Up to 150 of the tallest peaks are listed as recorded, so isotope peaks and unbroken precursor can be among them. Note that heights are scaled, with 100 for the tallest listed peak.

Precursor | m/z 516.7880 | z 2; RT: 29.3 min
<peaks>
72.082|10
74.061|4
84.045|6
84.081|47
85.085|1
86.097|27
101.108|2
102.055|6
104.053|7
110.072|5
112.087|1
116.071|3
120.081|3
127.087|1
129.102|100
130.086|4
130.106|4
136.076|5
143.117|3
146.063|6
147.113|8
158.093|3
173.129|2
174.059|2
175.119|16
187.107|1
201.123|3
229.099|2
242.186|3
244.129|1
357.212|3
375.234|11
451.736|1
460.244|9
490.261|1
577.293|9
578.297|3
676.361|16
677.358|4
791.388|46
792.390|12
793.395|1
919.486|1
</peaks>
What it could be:
#1 LKDVSDSIR - 0.99
PTMs: none
Monoisotopic mass: 1031.5611 Da
Intensity explained: 57%
Backbone bonds with an ion: 7 of 8
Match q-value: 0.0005
Order not fixed by the main ion series: S7-I8
Fragment ions:
y1 +R 175.119
y3 +SI 375.234
y4 +D 490.261
y5 +S 577.293
y6 +V 676.361
y7 +D 791.388
y8 +K 919.486
y8++ 460.244
b2 +LK 242.186
b3 +D 357.212
y1-NH3 158.093
y8-NH3++ 451.736
internal SI-CO 173.129
internal VS 187.107
internal SI 201.123
internal KD 244.129
V immonium 72.082
K-NH3 immonium 84.081
L/I immonium 86.097
K immonium 101.108
R-NH3 immonium 112.087
K-NH3 immonium isotope 85.085
y5 isotope 578.297
y7 isotope 792.390
y7 2nd isotope 793.395

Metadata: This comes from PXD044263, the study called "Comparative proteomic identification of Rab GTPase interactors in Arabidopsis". Organism of origin: Arabidopsis thaliana. Sample details: strain: Col-0; material: roots; treatment: naphthyl acetic acid; dose: 5 µM; time: 3 days after treatment (17 days growth); medium: 0.3x Murashige and Skoog, 1% sucrose, liquid; extract: anti-GFP co-immunoprecipitation of crosslinked microsomes. The digesting enzyme was trypsin. Recorded on Q Exactive.